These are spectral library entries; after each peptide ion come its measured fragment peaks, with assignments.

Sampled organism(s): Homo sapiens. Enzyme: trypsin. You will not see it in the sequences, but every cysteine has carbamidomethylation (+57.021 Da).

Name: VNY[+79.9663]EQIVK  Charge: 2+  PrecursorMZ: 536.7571
#1 x=229.153 y=16 "y2-NH3"
#2 x=341.055 y=18
#3 x=359.082 y=18
#4 x=373.131 y=16
#5 x=375.226 y=13
#6 x=456.169 y=35
#7 x=457.152 y=22 "b3"
#8 x=459.147 y=11
#9 x=471.263 y=14
#10 x=473.143 y=14
#11 x=487.325 y=19 "y4"
#12 x=489.274 y=18
#13 x=498.092 y=12
#14 x=498.101 y=18
#15 x=501.136 y=15 "internal-Y[+79.9663]EQ"
#16 x=508.828 y=12
#17 x=513.138 y=17
#18 x=515.126 y=17
#19 x=528.257 y=17
#20 x=528.745 y=19
#21 x=569.167 y=15 "b4-NH3"
#22 x=587.234 y=12
#23 x=598.356 y=13 "y5-H2O"
#24 x=599.304 y=19
#25 x=614.229 y=14
#26 x=615.178 y=40 "internal-NY[+79.9663]EQ"
#27 x=615.191 y=17
#28 x=616.362 y=13 "y5"
#29 x=623.313 y=13
#30 x=624.208 y=18
#31 x=630.377 y=19
#32 x=651.310 y=18
#33 x=652.200 y=16
#34 x=668.368 y=15
#35 x=678.249 y=12
#36 x=679.214 y=12
#37 x=695.321 y=11
#38 x=696.244 y=32 "b5-H2O"
#39 x=711.232 y=16
#40 x=715.238 y=13
#41 x=715.258 y=35
#42 x=715.359 y=38
#43 x=716.270 y=12
#44 x=726.333 y=16
#45 x=728.269 y=34
#46 x=746.414 y=14
#47 x=751.272 y=17
#48 x=821.414 y=15
#49 x=827.333 y=46 "b6"
#50 x=846.450 y=14
#51 x=852.360 y=16
#52 x=859.399 y=100 "y6"
#53 x=859.427 y=44
#54 x=868.325 y=17
#55 x=869.379 y=13
#56 x=869.388 y=12
#57 x=869.396 y=13
#58 x=886.357 y=11
#59 x=973.429 y=31
#60 x=973.446 y=86 "y7"
#61 x=973.490 y=13
#62 x=975.438 y=12
#63 x=984.411 y=63
#64 x=984.441 y=12
Probability: 99%

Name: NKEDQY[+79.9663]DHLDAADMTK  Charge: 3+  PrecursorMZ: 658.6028
#1 x=286.154 y=5
#2 x=296.120 y=6
#3 x=372.184 y=10 "b3"
#4 x=379.195 y=6
#5 x=379.201 y=8 "y3"
#6 x=379.208 y=8
#7 x=470.756 y=6
#8 x=487.215 y=11 "b4"
#9 x=501.241 y=30 "y9++"
#10 x=515.668 y=6
#11 x=530.251 y=6
#12 x=540.754 y=6
#13 x=542.198 y=7
#14 x=556.201 y=16
#15 x=559.252 y=6
#16 x=575.213 y=7
#17 x=592.952 y=7
#18 x=596.935 y=7
#19 x=598.239 y=8 "b5-NH3"
#20 x=612.236 y=22 "b9++"
#21 x=614.919 y=7
#22 x=614.929 y=6
#23 x=620.585 y=12 "y15+++"
#24 x=621.252 y=6
#25 x=623.922 y=18
#26 x=624.598 y=6
#27 x=624.902 y=6
#28 x=625.941 y=8 "precursor-H3PO4+++"
#29 x=626.908 y=6
#30 x=631.916 y=7
#31 x=632.928 y=10
#32 x=635.045 y=7
#33 x=636.303 y=14 "y6"
#34 x=644.923 y=7
#35 x=647.257 y=9
#36 x=647.920 y=6
#37 x=652.598 y=11 "precursor-H2O+++"
#38 x=652.687 y=6
#39 x=652.930 y=100 "precursor-NH3+++"
#40 x=652.956 y=6
#41 x=660.265 y=8
#42 x=669.752 y=14 "b10++"
#43 x=705.776 y=6
#44 x=736.298 y=6
#45 x=745.305 y=8
#46 x=745.322 y=7
#47 x=751.332 y=51 "y7"
#48 x=798.306 y=39 "b13++"
#49 x=799.820 y=6
#50 x=801.810 y=8 "y13++"
#51 x=826.351 y=6
#52 x=832.889 y=7
#53 x=857.333 y=15 "y14-H2O++"
#54 x=864.409 y=21 "y8"
#55 x=864.427 y=8
#56 x=866.330 y=73 "y14++"
#57 x=866.353 y=13
#58 x=905.335 y=6
#59 x=905.345 y=9 "b15-H2O++"
#60 x=914.348 y=13 "b15++"
#61 x=930.386 y=6 "y15++"
#62 x=973.319 y=9
#63 x=973.336 y=7 "b7"
#64 x=977.338 y=6
Probability: 99%

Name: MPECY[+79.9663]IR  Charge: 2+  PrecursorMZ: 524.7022
#1 x=296.118 y=5
#2 x=309.158 y=8
#3 x=311.166 y=4
#4 x=339.127 y=6
#5 x=358.147 y=4 "b3"
#6 x=387.148 y=4
#7 x=401.654 y=5 "y5-H2O++"
#8 x=403.125 y=4
#9 x=459.183 y=100 "y6++"
#10 x=459.202 y=4
#11 x=459.695 y=7
#12 x=466.765 y=5
#13 x=476.284 y=6
#14 x=490.231 y=4
#15 x=495.199 y=5
#16 x=501.209 y=5
#17 x=510.236 y=6
#18 x=510.562 y=6
#19 x=512.290 y=4
#20 x=519.253 y=4
#21 x=531.234 y=6 "y3"
#22 x=531.327 y=5
#23 x=539.160 y=4
#24 x=589.360 y=4
#25 x=616.306 y=3
#26 x=616.350 y=4
#27 x=617.316 y=4
#28 x=617.329 y=5
#29 x=618.305 y=8
#30 x=618.317 y=8
#31 x=620.297 y=4
#32 x=620.307 y=10
#33 x=622.348 y=5
#34 x=631.179 y=4
#35 x=637.216 y=5
#36 x=674.257 y=5
#37 x=675.249 y=4
#38 x=691.262 y=46 "y4"
#39 x=693.268 y=7
#40 x=709.338 y=4
#41 x=722.361 y=5
#42 x=723.247 y=4
#43 x=740.341 y=3
#44 x=750.371 y=4
#45 x=754.339 y=7
#46 x=787.418 y=4
#47 x=802.295 y=15 "y5-H2O"
#48 x=802.319 y=7
#49 x=803.888 y=4
#50 x=804.308 y=5
#51 x=809.398 y=4
#52 x=820.312 y=12 "y5"
#53 x=820.335 y=6
#54 x=820.359 y=4
#55 x=821.327 y=10
#56 x=830.420 y=6
#57 x=849.396 y=3
#58 x=850.390 y=4
#59 x=850.617 y=5
#60 x=882.514 y=4
#61 x=917.363 y=29 "y6"
#62 x=917.376 y=4
#63 x=918.354 y=13
#64 x=918.387 y=7
Probability: 95%

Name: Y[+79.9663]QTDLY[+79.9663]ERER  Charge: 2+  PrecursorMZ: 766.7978
#1 x=355.074 y=31 "b2-NH3"
#2 x=372.096 y=39 "b2"
#3 x=413.202 y=15
#4 x=417.165 y=19
#5 x=460.260 y=13 "y3"
#6 x=465.699 y=15
#7 x=473.141 y=13 "b3"
#8 x=473.211 y=26 "y6++"
#9 x=473.719 y=31
#10 x=495.764 y=19
#11 x=502.711 y=21
#12 x=503.749 y=12
#13 x=530.737 y=29
#14 x=563.245 y=12
#15 x=563.725 y=22
#16 x=569.083 y=20
#17 x=572.242 y=33 "y8-H2O++"
#18 x=572.716 y=13
#19 x=572.758 y=22
#20 x=581.248 y=63 "y8++"
#21 x=581.291 y=13
#22 x=581.751 y=63 "y8++ 13C"
#23 x=581.760 y=19
#24 x=581.768 y=14
#25 x=588.169 y=28 "b4"
#26 x=588.273 y=18
#27 x=598.291 y=13
#28 x=610.291 y=18
#29 x=632.154 y=13
#30 x=634.716 y=16
#31 x=636.769 y=23 "y9-NH3++"
#32 x=645.286 y=24 "y9++"
#33 x=646.280 y=14
#34 x=651.771 y=14
#35 x=668.817 y=16
#36 x=673.257 y=15
#37 x=673.265 y=12
#38 x=678.285 y=16
#39 x=702.245 y=18
#40 x=703.808 y=18
#41 x=709.793 y=13
#42 x=717.287 y=27
#43 x=717.802 y=94 "precursor-H3PO4++"
#44 x=727.311 y=43
#45 x=727.321 y=14
#46 x=737.295 y=18
#47 x=740.763 y=13
#48 x=745.572 y=15
#49 x=748.276 y=13
#50 x=749.278 y=52
#51 x=749.287 y=24
#52 x=757.794 y=63 "precursor-H2O++"
#53 x=757.808 y=12
#54 x=758.287 y=100 "precursor-NH3++"
#55 x=832.333 y=12 "y5"
#56 x=928.396 y=15 "y6-NH3"
#57 x=945.411 y=46 "y6"
#58 x=945.428 y=14
#59 x=1060.443 y=29 "y7"
#60 x=1075.345 y=13
#61 x=1144.470 y=13 "y8-NH3"
#62 x=1161.481 y=24
#63 x=1161.500 y=13 "y8"
#64 x=1358.469 y=13 "b9"
Probability: 99%

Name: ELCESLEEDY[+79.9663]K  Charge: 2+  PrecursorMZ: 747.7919
#1 x=243.132 y=28 "b2"
#2 x=262.138 y=9
#3 x=358.156 y=9
#4 x=385.158 y=29 "b3-H2O"
#5 x=386.155 y=21
#6 x=387.146 y=8
#7 x=390.175 y=8
#8 x=400.210 y=9
#9 x=403.167 y=8 "b3"
#10 x=405.191 y=11
#11 x=414.204 y=10
#12 x=492.211 y=8
#13 x=505.167 y=11 "y3"
#14 x=505.220 y=11
#15 x=514.196 y=35 "b4-H2O"
#16 x=539.295 y=8
#17 x=567.223 y=8
#18 x=571.193 y=10
#19 x=573.225 y=16
#20 x=578.237 y=10
#21 x=583.212 y=8
#22 x=583.220 y=8
#23 x=597.227 y=8
#24 x=601.230 y=37 "b5-H2O"
#25 x=603.230 y=9
#26 x=609.214 y=17
#27 x=616.224 y=8
#28 x=617.716 y=10 "y9-H2O++"
#29 x=618.150 y=8
#30 x=619.272 y=11
#31 x=626.727 y=100 "y9++"
#32 x=627.219 y=23
#33 x=634.209 y=8 "y4"
#34 x=634.216 y=9
#35 x=649.248 y=7
#36 x=674.762 y=9 "y10-NH3++"
#37 x=675.252 y=10
#38 x=683.763 y=10
#39 x=692.271 y=9
#40 x=696.309 y=14
#41 x=714.312 y=20 "b6-H2O"
#42 x=725.349 y=8
#43 x=737.799 y=10
#44 x=738.792 y=10 "precursor-H2O++"
#45 x=745.234 y=11
#46 x=745.244 y=8 "y5-H2O"
#47 x=745.273 y=8
#48 x=763.261 y=46 "y5"
#49 x=783.378 y=9
#50 x=795.392 y=9
#51 x=861.367 y=10 "b7"
#52 x=876.331 y=26
#53 x=876.346 y=14 "y6"
#54 x=946.348 y=7 "y7-NH3"
#55 x=963.368 y=22 "y7"
#56 x=964.387 y=60
#57 x=990.419 y=14 "b8"
#58 x=1092.408 y=40 "y8"
#59 x=1092.445 y=9
#60 x=1093.425 y=17
#61 x=1140.348 y=16
#62 x=1206.414 y=8
#63 x=1252.439 y=17 "y9"
#64 x=1252.459 y=11
Probability: 99%